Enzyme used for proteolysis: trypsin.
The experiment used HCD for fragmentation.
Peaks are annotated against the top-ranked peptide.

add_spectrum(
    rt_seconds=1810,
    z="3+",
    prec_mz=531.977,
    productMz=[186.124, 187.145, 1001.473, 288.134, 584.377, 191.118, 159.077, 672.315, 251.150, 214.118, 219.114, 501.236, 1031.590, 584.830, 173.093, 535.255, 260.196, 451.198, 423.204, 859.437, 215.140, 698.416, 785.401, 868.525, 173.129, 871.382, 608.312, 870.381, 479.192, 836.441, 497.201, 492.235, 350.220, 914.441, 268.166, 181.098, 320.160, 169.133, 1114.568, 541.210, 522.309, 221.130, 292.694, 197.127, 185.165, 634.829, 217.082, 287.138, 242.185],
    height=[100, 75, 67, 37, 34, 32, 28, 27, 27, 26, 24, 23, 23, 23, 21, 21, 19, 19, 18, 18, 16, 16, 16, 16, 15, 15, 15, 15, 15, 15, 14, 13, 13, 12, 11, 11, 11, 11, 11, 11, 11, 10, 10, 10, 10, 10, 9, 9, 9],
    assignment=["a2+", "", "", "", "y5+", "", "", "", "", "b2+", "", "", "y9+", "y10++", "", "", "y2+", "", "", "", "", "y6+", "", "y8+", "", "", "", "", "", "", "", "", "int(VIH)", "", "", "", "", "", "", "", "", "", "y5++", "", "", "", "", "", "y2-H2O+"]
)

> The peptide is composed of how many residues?
It contains 14 residues.

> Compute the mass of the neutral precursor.
Using (m/z − 1.00728) × 3, the mass is 1592.909 Da.

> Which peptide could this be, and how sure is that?
NVVIHYGINPVQLK
Estimated confidence: 99%

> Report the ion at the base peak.
At m/z 186.124 the ion is a2+, which denotes the first 2 residues (NV), charge 1+, minus CO.

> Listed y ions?
y2, y5, y6, y8, y9 and y10.

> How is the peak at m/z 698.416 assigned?
m/z 698.416 = y6+; the last 6 residues (NPVQLK), charge 1+.

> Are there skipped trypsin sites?
None.